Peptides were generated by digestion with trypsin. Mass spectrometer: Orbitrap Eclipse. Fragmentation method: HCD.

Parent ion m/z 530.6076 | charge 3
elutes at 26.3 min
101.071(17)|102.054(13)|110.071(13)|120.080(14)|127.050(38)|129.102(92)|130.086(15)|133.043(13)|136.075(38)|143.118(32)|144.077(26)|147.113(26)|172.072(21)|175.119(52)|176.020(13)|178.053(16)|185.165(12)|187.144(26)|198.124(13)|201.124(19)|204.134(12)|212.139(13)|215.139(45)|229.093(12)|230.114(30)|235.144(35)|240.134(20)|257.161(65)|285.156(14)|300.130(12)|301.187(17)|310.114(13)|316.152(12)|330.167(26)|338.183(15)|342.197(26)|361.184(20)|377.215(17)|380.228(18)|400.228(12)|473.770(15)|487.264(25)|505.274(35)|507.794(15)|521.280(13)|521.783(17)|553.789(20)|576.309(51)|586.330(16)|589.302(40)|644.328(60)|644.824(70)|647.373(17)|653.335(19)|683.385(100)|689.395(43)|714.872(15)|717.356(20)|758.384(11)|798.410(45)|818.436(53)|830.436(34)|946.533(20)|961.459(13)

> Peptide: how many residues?
13 residues.

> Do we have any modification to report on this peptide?
The answer is yes: carbamidomethylation on the N-terminus and carbamidomethylation on C5.

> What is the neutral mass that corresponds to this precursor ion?
Using (m/z − 1.00728) × 3, the mass is 1588.801 Da.

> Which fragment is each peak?
y1 (175.119), y3 (377.215), y4 (505.274), y5 (576.309), y6 (689.395), y7 (818.436), y8 (946.533), y8(2+) (473.770), y9(2+) (553.789), y10(2+) (589.302), y11(2+) (653.335), b1 (172.072), b2 (285.156), y4-H2O (487.264), y11-H2O(2+) (644.328), y11-NH3(2+) (644.824), a1 (144.077), a2 (257.161), Q immonium (101.071), E immonium (102.054), C(cam) immonium (133.043)

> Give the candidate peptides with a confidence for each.
[+57.0215]-NIQAC[+57.0215]KELAQTTR
Match confidence: probable, 85%